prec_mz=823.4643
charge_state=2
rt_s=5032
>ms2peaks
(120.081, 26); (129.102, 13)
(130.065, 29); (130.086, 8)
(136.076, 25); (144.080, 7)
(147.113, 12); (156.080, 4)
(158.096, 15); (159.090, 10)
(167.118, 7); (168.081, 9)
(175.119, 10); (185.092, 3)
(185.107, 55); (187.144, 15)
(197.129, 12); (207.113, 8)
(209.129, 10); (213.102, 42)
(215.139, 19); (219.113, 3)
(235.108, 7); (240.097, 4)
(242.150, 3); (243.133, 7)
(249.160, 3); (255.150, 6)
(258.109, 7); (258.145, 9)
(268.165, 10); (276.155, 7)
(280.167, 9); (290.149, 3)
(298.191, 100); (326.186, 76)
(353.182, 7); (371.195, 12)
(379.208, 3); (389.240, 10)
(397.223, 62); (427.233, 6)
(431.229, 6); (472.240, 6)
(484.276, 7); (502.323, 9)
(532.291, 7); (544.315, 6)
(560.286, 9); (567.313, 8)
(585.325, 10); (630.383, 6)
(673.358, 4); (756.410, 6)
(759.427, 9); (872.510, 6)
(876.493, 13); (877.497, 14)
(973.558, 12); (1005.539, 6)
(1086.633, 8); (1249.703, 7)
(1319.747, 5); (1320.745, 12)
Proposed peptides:
1) [+26.0157]-LWAYLTIEQLLEK	probable, 85%
Calculated monoisotopic mass: 1644.9127 Da; Backbone bonds with an ion: 11 of 12
Fragment matches: 147.113 y1+, 276.155 y2+, 389.240 y3+, 502.323 y4+, 630.383 y5+, 759.427 y6+, 872.510 y7+, 973.558 y8+, 1086.633 y9+, 1249.703 y10+, 1320.745 y11+, 326.186 b2+, 397.223 b3+, 560.286 b4+, 129.102 y1-H2O+, 130.086 y1-NH3+, 258.145 y2-H2O+, 379.208 b3-H2O+, 756.410 b6-H2O+, 298.191 a2+, 532.291 a4+, 187.144 internal LT-CO, 197.129 internal LT-H2O, 207.113 internal AY-CO, 215.139 internal LT, 235.108 internal AY, 240.097 internal EQ-H2O, 242.150 internal QL, 243.133 internal IE, 258.109 internal EQ, 353.182 internal IEQ-H2O, 371.195 internal IEQ, 472.240 internal TIEQ, 484.276 internal IEQL, 136.076 immonium Y, 159.090 immonium W

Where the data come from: The digest was prepared with trypsin. Data were collected on Q Exactive.